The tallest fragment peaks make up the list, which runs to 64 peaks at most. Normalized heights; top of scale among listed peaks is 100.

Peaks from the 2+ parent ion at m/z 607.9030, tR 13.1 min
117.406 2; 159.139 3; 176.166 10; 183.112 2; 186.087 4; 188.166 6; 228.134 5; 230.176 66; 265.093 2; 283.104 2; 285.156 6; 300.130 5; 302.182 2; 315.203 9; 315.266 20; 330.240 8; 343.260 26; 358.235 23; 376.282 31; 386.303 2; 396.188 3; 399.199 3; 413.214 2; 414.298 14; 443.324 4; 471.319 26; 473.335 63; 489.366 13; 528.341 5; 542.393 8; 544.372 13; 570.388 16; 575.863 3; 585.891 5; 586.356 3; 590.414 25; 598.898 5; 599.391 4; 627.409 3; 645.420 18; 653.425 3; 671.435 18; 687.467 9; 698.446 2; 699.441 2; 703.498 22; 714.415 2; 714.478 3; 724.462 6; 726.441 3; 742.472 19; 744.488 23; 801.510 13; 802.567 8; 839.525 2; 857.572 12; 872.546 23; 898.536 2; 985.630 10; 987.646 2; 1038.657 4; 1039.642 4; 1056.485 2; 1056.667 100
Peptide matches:
1. [TMT6plex]-QIGPTLK[TMT6plex] | 98%
PTMs: a TMT 6/10/11-plex tag on the N-terminus and a TMT 6/10/11-plex tag on K7
Elemental formula: C50[13C]8H101N11[15N]2O14
Share of listed intensity explained: 26%
Bond coverage: 6 of 6
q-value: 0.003
Protein's organism: Escherichia coli
Observed mass: 1213.791 Da
Interpreted peaks: 376.28 is y1 +K[TMT6plex]; 489.37 is y2 +L; 590.41 is y3 +T; 687.47 is y4 +P; 744.49 is y5 +G; 857.57 is y6 +I; 358.24 is b1 +[TMT6plex]-Q; 471.32 is b2 +I; 528.34 is b3 +G; 726.44 is b5 +PT; 839.53 is b6 +L; 330.24 is a1; 443.32 is a2; 698.45 is a5; 598.90 is precursor-H2O++; 599.39 is precursor-NH3++

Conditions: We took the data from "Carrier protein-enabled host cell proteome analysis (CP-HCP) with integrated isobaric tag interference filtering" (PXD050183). organism=Escherichia coli. The sample: strain: DH5-alpha; material: cell lysate digest; medium: LB broth. Peptides were generated by digestion with trypsin. The peptide ions were fragmented by HCD; the mass spectrometer was Orbitrap Fusion.